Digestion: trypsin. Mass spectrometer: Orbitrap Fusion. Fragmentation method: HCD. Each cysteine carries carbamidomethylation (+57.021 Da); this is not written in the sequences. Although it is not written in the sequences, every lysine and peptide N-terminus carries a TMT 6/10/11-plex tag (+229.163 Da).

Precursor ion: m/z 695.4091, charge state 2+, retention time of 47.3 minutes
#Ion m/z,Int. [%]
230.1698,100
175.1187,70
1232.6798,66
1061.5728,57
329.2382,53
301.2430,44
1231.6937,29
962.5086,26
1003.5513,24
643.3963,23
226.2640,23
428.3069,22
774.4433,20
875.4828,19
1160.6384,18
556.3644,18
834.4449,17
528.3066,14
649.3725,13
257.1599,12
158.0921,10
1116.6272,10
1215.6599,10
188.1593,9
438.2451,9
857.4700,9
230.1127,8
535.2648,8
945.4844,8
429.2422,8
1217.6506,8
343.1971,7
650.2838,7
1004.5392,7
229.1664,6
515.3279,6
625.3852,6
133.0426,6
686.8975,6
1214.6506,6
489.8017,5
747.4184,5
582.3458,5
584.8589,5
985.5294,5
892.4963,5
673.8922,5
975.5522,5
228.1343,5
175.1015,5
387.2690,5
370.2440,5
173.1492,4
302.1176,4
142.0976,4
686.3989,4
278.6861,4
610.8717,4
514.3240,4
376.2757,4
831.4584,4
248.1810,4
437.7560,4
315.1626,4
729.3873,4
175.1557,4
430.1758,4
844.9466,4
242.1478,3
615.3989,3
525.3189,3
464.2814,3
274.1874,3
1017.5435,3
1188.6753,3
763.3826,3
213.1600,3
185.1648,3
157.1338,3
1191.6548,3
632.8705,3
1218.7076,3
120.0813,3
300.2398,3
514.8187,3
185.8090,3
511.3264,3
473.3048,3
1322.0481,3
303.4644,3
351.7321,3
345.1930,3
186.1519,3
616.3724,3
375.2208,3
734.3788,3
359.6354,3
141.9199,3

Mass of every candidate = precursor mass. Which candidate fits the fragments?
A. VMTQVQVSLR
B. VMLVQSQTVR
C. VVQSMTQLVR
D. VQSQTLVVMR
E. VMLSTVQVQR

The peptide is VVQSMTQLVR (C). The counts of b and y ions that match are 3 for A, 5 for B, 17 for C, 3 for D and 3 for E.

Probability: 99%
Matched peaks:
158.0921  y1-NH3
175.1187  y1
185.1648  int LV-CO
213.1600  int LV
228.1343  int VQ
230.1127  int TQ
230.1698  whole tag
242.1478  int QL
257.1599  y2-NH3
274.1874  y2
301.2430  a1
329.2382  b1
343.1971  int TQL
370.2440  y3-NH3
387.2690  y3
428.3069  b2
515.3279  y4
556.3644  b3
615.3989  a4
616.3724  y5
625.3852  b4-H2O
643.3963  b4
686.3989  prec-H2O 2+
686.8975  prec-NH3 2+
747.4184  y6
774.4433  b5
834.4449  y7
857.4700  b6-H2O
875.4828  b6
945.4844  y8-NH3
962.5086  y8
975.5522  a7
985.5294  b7-H2O
1003.5513  b7
1061.5728  y9
1116.6272  b8